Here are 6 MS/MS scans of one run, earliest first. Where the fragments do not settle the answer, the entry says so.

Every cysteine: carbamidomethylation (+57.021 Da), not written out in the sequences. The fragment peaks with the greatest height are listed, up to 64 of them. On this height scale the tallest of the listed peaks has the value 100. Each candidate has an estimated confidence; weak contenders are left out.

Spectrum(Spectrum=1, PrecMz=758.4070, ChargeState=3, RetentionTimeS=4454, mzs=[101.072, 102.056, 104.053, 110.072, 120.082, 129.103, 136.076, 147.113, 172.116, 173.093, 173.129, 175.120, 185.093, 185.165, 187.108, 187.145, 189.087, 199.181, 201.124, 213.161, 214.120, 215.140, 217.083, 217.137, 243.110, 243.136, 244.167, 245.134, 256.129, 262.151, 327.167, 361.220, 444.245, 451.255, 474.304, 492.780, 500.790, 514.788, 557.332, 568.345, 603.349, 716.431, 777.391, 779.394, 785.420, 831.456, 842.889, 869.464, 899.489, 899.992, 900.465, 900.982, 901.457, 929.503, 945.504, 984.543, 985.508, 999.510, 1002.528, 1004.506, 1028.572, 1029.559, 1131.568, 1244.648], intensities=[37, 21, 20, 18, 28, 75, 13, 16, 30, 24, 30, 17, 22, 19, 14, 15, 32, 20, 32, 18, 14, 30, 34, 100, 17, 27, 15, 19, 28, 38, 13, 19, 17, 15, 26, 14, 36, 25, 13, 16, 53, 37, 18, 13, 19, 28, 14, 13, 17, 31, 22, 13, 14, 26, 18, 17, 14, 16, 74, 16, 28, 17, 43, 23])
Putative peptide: SEKVKDELVLEGNDIELVSR selected as M+1
Conf.: 0.99
Cleavages seen: 15 of 19
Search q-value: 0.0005
Protein match: Large ribosomal subunit protein uL6 alpha-beta domain-containing protein (AXG93_1913s1940, A0A176WLA8)
Protein positions: 138-157
Organism: Marchantia polymorpha
Precursor neutral mass: 2272.199 Da (M+1 peak)
Stretches of unproven order: S1-E2, K5-L8
Assigned peaks: y9 1002.528, y5 603.349, y10 1131.568, y2 262.151, y6 716.431, b2 217.083, a2 189.087, y7 831.456, b9 1028.572, y4 474.304, b8 929.503, b9++ 514.788, b3++ 173.093, y11 1244.648, Imm-E 102.056, y3 361.220, y8 945.504, b4 444.245, y1 175.120, y9-NH3 985.508, b3-H2O 327.167

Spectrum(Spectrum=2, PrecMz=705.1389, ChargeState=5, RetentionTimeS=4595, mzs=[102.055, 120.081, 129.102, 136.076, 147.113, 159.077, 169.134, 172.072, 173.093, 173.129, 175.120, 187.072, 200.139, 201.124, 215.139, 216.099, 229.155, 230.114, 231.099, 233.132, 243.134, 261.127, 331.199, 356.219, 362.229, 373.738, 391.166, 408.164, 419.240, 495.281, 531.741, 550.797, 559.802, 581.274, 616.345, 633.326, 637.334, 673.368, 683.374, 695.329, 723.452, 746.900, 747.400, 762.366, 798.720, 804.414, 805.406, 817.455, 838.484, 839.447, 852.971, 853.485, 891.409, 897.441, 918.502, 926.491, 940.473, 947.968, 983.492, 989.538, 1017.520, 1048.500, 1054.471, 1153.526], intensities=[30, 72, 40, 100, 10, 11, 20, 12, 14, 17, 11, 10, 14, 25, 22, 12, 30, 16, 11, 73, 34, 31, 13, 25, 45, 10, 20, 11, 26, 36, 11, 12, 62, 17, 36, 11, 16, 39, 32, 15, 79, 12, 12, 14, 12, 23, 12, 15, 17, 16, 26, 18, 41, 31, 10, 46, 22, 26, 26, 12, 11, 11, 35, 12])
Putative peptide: KFELDEEYVGNTEATGEDFNIEAGDAKKPFR selected as M+2
Conf.: 0.98
Cleavages seen: 16 of 30
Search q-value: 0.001
Precursor neutral mass: 3520.658 Da (M+2 peak)
Stretches of unproven order: K1-D5, V9-E13, G16-E17, A23-D25, A26-K28, P29-F30
Assigned peaks: Imm-Y 136.076, Imm-F 120.081, y10++ 559.802, b7 891.409, y12++ 673.368, y11++ 616.345, y9++ 495.281, b8 1054.471, int(EL) 243.134, y16++ 897.441, Imm-E 102.055, y18++ 983.492, y17++ 947.968, y3 419.240, y14++ 804.414, int(EL-CO) 215.139, int(ATG) 230.114, int(AT) 173.093, int(AK) 200.139, b6 762.366, y10-H2O++ 550.797, int(NT) 216.099, int(GN) 172.072, y13++ iso1 747.400, y13++ 746.900, int(TG) 159.077, int(TE) 231.099, b5 633.326, y1 175.120, int(GE) 187.072, y6++ 373.738

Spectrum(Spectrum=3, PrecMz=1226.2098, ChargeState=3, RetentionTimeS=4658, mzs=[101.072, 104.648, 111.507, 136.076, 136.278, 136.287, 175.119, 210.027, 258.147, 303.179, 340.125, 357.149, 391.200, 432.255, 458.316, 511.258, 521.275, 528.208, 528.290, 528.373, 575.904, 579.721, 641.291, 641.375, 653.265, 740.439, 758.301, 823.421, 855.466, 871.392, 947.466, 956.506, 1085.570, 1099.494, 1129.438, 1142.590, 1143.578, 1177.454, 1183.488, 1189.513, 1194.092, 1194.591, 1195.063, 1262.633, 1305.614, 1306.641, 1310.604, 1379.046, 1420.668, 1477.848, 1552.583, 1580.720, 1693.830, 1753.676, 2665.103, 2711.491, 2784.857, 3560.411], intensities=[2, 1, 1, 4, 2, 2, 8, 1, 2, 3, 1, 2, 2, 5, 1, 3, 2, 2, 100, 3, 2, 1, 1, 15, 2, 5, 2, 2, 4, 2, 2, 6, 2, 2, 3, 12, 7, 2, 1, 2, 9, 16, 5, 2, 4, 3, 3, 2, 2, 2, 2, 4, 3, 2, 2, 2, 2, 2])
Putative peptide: LGSASMSGIDHMNCAGYQGGNFNYGETDVIPQQR selected as M+2
Conf.: 0.65
Alternatives: LGSASMSGIDHMNCAGYQGGNFN[Deamidated]YGETDVIPQQR selected as M+1 - 0.15
Deamidation and a 13C precursor both add about 1 Da.
Protein match: Uncharacterized protein (AXG93_3384s1030, A0A176WEW8)
Protein positions: 574-607
Organism: Marchantia polymorpha
Precursor neutral mass: 3675.608 Da (M+2 peak)
Assigned peaks (best match): y4 528.290, y5 641.375, y10 1142.590, y1 175.119, y8 956.506, y6 740.439, y7 855.466, Imm-Y 136.076, y2 303.179, y4-NH3 511.258, b3 258.147, y9 1085.570, b15-NH3++ 758.301, Imm-Q 101.072

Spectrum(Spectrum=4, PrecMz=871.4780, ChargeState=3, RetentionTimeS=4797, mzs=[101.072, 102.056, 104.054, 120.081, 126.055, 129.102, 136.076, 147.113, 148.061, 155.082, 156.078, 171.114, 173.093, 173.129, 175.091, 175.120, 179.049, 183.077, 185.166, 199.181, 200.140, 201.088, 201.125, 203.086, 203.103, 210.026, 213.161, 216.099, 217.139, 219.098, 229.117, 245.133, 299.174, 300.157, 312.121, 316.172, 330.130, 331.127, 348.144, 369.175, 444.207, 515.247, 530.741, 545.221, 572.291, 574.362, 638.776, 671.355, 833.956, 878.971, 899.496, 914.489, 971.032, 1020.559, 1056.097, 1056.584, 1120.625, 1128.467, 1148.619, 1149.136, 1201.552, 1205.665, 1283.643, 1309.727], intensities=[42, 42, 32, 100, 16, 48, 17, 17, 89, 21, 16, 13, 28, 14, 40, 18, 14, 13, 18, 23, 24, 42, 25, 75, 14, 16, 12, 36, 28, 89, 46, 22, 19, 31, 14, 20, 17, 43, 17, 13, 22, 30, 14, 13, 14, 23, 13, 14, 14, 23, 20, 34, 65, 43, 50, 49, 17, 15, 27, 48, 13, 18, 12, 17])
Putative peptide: MALGQAVLAAERVPSVEVTDAKVEK selected as M+1
Conf.: 0.90
Cleavages seen: 9 of 24
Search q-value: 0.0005
Protein match: Uncharacterized protein (AXG93_4225s1010, A0A176WRP2)
Protein positions: 1044-1068
Organism: Marchantia polymorpha
Precursor neutral mass: 2611.412 Da (M+1 peak)
Stretches of unproven order: M1-A2, G4-Q5, A10-D20, A21-E24
Assigned peaks: b2 203.086, y18++ 971.032, y20++ 1056.097, y1-H2O 129.102, y19++ 1020.559, Imm-Q 101.072, Imm-E 102.056, a2 175.091, y17++ 914.489, Imm-M 104.054, y22++ 1148.619, y5 574.362, y16++ 878.971, b3 316.172, int(LGQ) 299.174, y1 147.113, b6 572.291, b7 671.355

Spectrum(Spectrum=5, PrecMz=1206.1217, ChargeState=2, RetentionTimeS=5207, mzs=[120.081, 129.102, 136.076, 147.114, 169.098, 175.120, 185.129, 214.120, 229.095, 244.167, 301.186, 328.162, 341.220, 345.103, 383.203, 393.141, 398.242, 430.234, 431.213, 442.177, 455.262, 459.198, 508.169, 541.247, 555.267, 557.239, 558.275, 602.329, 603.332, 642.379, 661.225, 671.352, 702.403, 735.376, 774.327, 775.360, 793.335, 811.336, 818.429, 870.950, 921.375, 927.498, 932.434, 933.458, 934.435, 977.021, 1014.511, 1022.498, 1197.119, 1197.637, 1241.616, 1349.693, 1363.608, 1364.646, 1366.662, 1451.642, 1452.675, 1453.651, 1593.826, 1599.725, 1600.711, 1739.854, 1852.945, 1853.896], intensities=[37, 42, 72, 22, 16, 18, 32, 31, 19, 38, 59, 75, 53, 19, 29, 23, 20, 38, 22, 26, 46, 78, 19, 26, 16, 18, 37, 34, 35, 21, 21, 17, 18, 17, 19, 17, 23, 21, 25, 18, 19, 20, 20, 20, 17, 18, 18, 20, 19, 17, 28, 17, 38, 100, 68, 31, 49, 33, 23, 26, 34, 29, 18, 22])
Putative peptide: VNNMVLFDQSTYDKLLVEGPK selected as M+1
Conf.: 0.95
Cleavages seen: 12 of 20
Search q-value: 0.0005
Precursor neutral mass: 2410.229 Da (M+1 peak)
Stretches of unproven order: V1-N2, Q9-L15, L16-V17
Assigned peaks: b4 459.198, b3 328.162, Imm-Y 136.076, y3 301.186, y1-H2O 129.102, y2 244.167, y4 430.234, Imm-F 120.081, b5 558.275, b2 214.120, y15 1739.854, b5-NH3 541.247, b4-NH3 442.177, b7 818.429, y1 147.114, y6 642.379, b8 933.458, precursor-NH3++ 1197.119, y16 1852.945, b6 671.352

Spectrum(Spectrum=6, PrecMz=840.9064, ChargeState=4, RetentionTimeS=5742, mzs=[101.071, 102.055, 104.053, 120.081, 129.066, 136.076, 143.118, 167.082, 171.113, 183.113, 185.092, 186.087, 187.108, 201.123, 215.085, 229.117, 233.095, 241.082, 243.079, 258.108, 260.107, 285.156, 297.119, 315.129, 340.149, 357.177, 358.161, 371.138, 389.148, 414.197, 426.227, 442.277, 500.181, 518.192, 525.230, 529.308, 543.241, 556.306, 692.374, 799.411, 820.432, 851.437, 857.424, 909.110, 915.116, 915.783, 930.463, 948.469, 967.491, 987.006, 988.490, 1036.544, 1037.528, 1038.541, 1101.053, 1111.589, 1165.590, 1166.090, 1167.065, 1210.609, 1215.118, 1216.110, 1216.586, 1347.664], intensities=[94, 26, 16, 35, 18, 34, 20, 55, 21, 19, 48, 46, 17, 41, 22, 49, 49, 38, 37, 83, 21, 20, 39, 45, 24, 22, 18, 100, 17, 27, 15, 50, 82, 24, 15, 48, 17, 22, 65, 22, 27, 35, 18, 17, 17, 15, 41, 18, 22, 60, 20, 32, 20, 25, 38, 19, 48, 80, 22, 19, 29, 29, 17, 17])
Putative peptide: EMQEVEGQVEEVLFDHLHATAFQYSPLGR selected as M+1
Conf.: 0.98
Cleavages seen: 18 of 28
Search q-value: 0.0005
Protein match: mitochondrial processing peptidase (AXG93_3873s1270, A0A176VI01)
Protein positions: 182-210
Organism: Marchantia polymorpha
Precursor neutral mass: 3359.596 Da (M+1 peak)
Stretches of unproven order: E1-Q3, E6-Q8, F14-D15, H16-L17, A19-T20, P26-R29
Assigned peaks: b3-H2O 371.138, Imm-Q 101.071, int(QE) 258.108, b4-H2O 500.181, y20++ iso1 1166.090, y6 692.374, y17++ 987.006, int(SP-H2O) 167.082, y4 442.277, int(EV) 229.117, a2 233.095, y5 529.308, int(SP) 185.092, y20++ 1165.590, int(GQ) 186.087, int(EGQ) 315.129, int(EV-CO) 201.123, y16++ 930.463, int(EGQ-H2O) 297.119, y19++ 1101.053, b2-H2O 243.079, Imm-F 120.081, Imm-Y 136.076, y18++ 1036.544, y21++ 1215.118, int(VEGQ) 414.197, y7 820.432, a1 102.055, y9 1038.541, int(EVE-H2O) 340.149, b4 518.192, y14++ 799.411, y8 967.491, int(QEV) 357.177, int(LG) 171.113, int(MQ) 260.107, int(LG-CO) 143.118, int(GQV) 285.156, y11 1210.609, int(EVE) 358.161, y24+++ 915.116, y12 1347.664, b3 389.148, Imm-M 104.053

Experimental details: The sample under study is from Marchantia polymorpha. The digestion used trypsin. Peptides were fragmented with HCD and the spectra were recorded on Q Exactive.